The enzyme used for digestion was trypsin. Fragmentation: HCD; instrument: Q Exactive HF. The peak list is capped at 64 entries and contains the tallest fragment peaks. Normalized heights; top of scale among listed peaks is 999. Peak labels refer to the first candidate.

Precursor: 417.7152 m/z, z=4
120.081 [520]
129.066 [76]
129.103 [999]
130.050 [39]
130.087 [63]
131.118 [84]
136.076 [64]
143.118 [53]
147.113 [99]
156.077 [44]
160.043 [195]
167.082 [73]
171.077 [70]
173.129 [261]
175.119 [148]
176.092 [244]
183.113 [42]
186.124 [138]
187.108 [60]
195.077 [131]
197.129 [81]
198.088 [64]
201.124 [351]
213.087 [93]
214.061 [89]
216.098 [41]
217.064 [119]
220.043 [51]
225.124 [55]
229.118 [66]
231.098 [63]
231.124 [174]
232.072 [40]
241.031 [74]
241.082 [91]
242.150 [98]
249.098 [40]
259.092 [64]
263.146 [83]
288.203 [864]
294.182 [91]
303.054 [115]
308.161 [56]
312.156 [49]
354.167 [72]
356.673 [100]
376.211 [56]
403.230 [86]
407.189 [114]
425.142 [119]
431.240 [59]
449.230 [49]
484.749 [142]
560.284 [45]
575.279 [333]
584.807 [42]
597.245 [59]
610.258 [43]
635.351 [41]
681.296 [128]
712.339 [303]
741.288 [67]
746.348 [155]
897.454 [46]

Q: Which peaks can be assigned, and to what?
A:
- y1+ +R, 175.119
- y2+ +L, 288.203
- y3+ +D, 403.230
- y5+ +GD, 575.279
- y6+ +H, 712.339
- y6++, 356.673
- y8+ +GK, 897.454
- y8++, 449.230
- y9++ +A, 484.749
- y11++ +SL, 584.807
- b2+ +EE, 259.092
- b2-H2O+, 241.082
- b3-H2O+, 354.167
- a2+, 231.098
- int LAG, 242.150
- int HGDD, 425.142

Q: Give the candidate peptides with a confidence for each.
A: EELQSLAGKHGDDLR
Confidence: 0.99
Other possibilities: none found

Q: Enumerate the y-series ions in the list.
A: y1, y2, y3, y5, y6, y8, y9 and y11.